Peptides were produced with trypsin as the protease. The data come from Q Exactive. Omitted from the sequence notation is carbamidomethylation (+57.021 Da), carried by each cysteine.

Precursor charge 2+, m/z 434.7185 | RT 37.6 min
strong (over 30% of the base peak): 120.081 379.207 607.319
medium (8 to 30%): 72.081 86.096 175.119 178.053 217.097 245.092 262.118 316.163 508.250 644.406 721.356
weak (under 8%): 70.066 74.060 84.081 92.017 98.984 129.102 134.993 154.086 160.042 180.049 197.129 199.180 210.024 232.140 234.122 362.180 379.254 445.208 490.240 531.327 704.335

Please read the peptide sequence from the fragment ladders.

Precursor (2+) at m/z 434.7185: neutral mass 867.422 Da.

y series, read from the C-terminus, starting from water plus a proton (19.018):
y1 175.119: +156.101 = R
y2 232.140: +57.021 = G
y3 379.207: +147.067 = F
y4 508.250: +129.043 = E
y5 607.319: +99.069 = V
y6 721.356: +114.037 = N
MH+ exceeds the last y ion by 147.07, corresponding to F

The matched sequence, FNVEFGR, has a theoretical mass of 867.424 Da.

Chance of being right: 99%
Fragment ions:
| m/z | ion |
|---|---|
| 72.081 | Imm-V |
| 120.081 | Imm-F |
| 175.119 | y1 |
| 232.140 | y2 |
| 234.122 | a2 |
| 245.092 | b2-NH3 |
| 262.118 | b2 |
| 362.180 | y3-NH3 |
| 379.207 | y3 |
| 490.240 | y4-H2O |
| 508.250 | y4 |
| 607.319 | y5 |
| 704.335 | y6-NH3 |
| 721.356 | y6 |